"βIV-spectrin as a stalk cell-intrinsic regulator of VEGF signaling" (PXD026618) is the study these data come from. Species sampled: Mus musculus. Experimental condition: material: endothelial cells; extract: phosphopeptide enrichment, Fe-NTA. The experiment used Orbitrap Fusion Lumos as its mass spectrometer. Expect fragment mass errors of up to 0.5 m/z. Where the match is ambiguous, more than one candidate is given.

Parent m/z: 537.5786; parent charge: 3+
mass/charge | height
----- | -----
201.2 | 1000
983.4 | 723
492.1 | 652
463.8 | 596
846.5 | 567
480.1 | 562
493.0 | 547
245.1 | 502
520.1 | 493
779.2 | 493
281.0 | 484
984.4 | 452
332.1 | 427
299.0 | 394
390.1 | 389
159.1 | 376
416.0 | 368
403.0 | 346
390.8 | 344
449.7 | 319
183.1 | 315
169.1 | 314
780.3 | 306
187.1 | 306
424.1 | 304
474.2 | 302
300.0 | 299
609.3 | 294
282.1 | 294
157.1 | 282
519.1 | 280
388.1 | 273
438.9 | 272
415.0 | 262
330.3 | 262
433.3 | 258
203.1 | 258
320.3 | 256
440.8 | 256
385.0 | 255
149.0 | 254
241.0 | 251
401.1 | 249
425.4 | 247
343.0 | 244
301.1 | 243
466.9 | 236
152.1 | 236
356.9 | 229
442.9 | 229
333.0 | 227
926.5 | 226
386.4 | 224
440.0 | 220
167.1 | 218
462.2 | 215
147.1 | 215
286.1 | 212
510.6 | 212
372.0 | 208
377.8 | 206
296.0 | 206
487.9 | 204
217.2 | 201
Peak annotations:
- b2, 187.1
- y1-H2O, 157.1
- y5-H3PO4, 609.3
- y8-H3PO4, 926.5
- b2-H2O, 169.1
- a2, 159.1
Peptide matches:
1) VSDEVGFGLEHVS[+79.9663]R - 99%
Monoisotopic mass: 1609.7138 Da; Source protein: Phosphofurin acidic cluster sorting protein 1 (Pacs1, Q8K212); Protein positions: 341-354